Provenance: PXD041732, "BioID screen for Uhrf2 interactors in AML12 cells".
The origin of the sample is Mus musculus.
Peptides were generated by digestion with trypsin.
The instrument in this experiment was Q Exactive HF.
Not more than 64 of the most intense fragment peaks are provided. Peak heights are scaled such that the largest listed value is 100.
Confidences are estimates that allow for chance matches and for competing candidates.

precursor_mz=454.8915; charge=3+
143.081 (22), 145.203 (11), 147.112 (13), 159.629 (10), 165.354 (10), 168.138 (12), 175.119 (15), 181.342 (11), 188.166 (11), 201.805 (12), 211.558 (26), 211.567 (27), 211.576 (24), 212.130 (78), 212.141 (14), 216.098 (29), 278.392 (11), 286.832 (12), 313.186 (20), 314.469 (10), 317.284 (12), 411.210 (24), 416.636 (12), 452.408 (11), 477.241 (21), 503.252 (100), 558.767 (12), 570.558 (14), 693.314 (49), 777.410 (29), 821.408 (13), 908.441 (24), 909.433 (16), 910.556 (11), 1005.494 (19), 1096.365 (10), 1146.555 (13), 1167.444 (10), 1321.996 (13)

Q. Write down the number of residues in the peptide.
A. 13 amino acid residues.

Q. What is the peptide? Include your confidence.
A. AASQPSKSEQSSR 99%

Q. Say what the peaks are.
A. 143.08 b2; 175.12 y1; 313.19 internal PSK; 411.21 y7^2; 477.24 y4; 503.25 y9^2; 558.77 y10-NH3^2; 693.31 y6; 821.41 y7; 908.44 y8; 1005.49 y9

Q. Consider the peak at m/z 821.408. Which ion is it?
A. The peak at m/z 821.408 is assigned to y7, which represents the last 7 residues (KSEQSSR), charge 1+.

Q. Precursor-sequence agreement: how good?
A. The computed m/z is 454.8918; the error is therefore -0.6 ppm.